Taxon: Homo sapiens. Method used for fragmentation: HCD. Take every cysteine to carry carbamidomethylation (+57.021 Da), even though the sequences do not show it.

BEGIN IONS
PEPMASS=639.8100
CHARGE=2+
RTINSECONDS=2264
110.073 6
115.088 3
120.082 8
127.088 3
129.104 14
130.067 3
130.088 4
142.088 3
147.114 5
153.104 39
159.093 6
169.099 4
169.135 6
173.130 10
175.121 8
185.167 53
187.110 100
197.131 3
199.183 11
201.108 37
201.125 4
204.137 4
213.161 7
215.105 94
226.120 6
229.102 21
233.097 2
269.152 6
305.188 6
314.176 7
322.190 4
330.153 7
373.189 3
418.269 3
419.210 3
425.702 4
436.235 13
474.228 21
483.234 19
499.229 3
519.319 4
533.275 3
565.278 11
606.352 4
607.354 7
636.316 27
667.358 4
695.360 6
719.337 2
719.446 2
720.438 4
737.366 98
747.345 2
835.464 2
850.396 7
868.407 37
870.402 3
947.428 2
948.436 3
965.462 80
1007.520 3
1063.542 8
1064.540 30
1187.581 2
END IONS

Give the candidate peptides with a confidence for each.
DVVPMTAENFR
Confidence: good

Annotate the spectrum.
- imm(F), 120.082
- int. VP-CO, 169.135
- y1, 175.121
- a2, 187.110
- int. VP, 197.131
- int. PM-CO, 201.108
- b2, 215.105
- int. PM, 229.102
- int. MT, 233.097
- b3, 314.176
- y2, 322.190
- int. PMT, 330.153
- y3-NH3, 419.210
- y7-H2O++, 425.702
- y3, 436.235
- y8-H2O++, 474.228
- y8++, 483.234
- y4, 565.278
- y5, 636.316
- y6, 737.366
- y7-H2O, 850.396
- y7, 868.407
- y8-NH3, 948.436
- y8, 965.462
- y9, 1064.540

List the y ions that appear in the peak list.
y1, y2, y3, y4, y5, y6, y7, y8 and y9.

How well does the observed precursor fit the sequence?
Expected m/z 639.8110; deviation -1.5 ppm.

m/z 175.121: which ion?
At m/z 175.121: y1, corresponding to the last residue (R), charge 1+.